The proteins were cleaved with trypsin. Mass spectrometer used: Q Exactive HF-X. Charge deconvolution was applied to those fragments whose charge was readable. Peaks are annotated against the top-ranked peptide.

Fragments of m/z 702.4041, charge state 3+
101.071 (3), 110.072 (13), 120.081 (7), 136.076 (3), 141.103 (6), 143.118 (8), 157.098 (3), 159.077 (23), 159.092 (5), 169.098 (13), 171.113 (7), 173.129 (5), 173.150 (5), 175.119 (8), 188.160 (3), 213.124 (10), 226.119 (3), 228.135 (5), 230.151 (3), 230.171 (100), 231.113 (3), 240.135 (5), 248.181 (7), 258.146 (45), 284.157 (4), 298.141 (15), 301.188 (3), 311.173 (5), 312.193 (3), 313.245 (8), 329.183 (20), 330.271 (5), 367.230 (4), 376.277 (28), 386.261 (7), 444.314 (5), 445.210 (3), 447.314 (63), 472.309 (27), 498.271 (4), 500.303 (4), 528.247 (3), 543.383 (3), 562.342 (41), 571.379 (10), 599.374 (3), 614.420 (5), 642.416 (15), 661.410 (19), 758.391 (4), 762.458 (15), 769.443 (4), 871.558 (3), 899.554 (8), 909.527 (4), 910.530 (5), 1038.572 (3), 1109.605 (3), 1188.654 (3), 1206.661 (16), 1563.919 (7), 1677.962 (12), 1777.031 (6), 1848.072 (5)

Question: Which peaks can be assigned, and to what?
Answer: y(1) +K(tmt) at 376.277, y(2) +A at 447.314, y(3) +D at 562.342, y(4) +V at 661.410, y(5) +T at 762.458, y(6) +F at 909.527, y(7) +E at 1038.572, y(8) +A at 1109.605, y(9) +P at 1206.661, y(10) +K(tmt) at 1563.919, y(11) +N at 1677.962, y(12) +V at 1777.031, y(13) +A at 1848.072, b(2) +TG at 159.077, b(3) +V at 258.146, b(4) +A at 329.183, b(7) +VNK(tmt) at 899.554, y(9)-H2O at 1188.654, b(3)-H2O at 240.135, b(4)-H2O at 311.173, a(3) at 230.151, a(4) at 301.188, a(7) at 871.558, internal PA-CO at 141.103, internal VA-CO at 143.118, internal GV at 157.098, internal PA at 169.098, internal VA at 171.113, internal GVA at 228.135, internal PAE at 298.141, internal NK(tmt)-CO at 444.314, internal PAEF at 445.210, internal NK(tmt) at 472.309, internal VNK(tmt) at 571.379, internal AVNK(tmt) at 642.416, imm. F at 120.081, whole tag at 230.171

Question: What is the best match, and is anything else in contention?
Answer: TGVAVNK(tmt)PAEFTVDAK(tmt)
ID confidence: very strong

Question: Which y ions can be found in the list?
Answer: y1, y2, y3, y4, y5, y6, y7, y8, y9, y10, y11, y12 and y13.

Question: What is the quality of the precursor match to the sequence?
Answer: The calculated value is m/z 702.4051, and the resulting error is -1.4 ppm.

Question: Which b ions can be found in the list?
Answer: b2, b3, b4 and b7.